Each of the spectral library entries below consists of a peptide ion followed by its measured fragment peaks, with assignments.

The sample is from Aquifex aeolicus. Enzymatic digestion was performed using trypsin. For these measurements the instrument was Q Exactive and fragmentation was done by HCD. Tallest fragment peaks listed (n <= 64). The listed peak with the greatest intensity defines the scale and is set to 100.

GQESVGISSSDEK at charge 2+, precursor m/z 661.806
152.033 7
169.060 25 b2-NH3
171.112 13 internal GI
175.118 10
184.071 15
186.087 61 b2
189.087 11
199.107 10
202.082 13
213.049 7
230.077 41
240.133 7
258.107 10 internal QE
258.145 7 y2-H2O
260.195 8
270.069 7
276.154 9 y2
283.560 7
298.105 9 b3-NH3
356.121 21
374.131 14
441.212 8
448.256 26
464.605 7
469.205 10
565.247 10 y5
610.799 9
652.283 42 y6
708.367 12
731.139 9
765.373 14
822.385 100 y8
921.447 33 y9
1008.484 33 y10
1119.532 10
1137.526 37 y11
Est. probability: 0.99

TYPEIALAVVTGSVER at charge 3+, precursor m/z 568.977
169.098 7
175.119 21 y1
185.128 7
186.123 14
187.144 39
197.129 25
199.108 8
201.123 13
211.144 8
214.119 7
215.139 31
225.122 11
227.102 34
237.123 73 a2
243.134 9
244.166 8
258.108 10
260.197 26
261.160 12
265.119 23 b2
289.154 18
339.166 47
340.188 30 internal PEI
393.211 7
410.238 15
411.224 19 internal PEIA
416.221 16
438.234 11
486.292 58
490.265 16 y4
521.271 21
524.309 14 internal PEIAL
539.281 11
541.371 10
547.283 71 y5
551.318 10 y11^2+
560.294 10
592.347 32
595.344 28 internal PEIALA
599.377 20
648.330 100 y6
657.324 7 b6-H2O
659.851 7
675.337 9 b6
692.406 9
694.411 20
700.426 61
714.453 7
721.388 27
730.887 8
731.386 9
737.395 8
747.397 59 y7
823.442 8
831.440 7
832.419 29
841.447 10 b8-H2O
843.493 17
846.466 24 y8
849.454 18
859.459 8 b8
917.503 19 y9
921.518 18
1101.622 7 y11
Est. probability: 0.99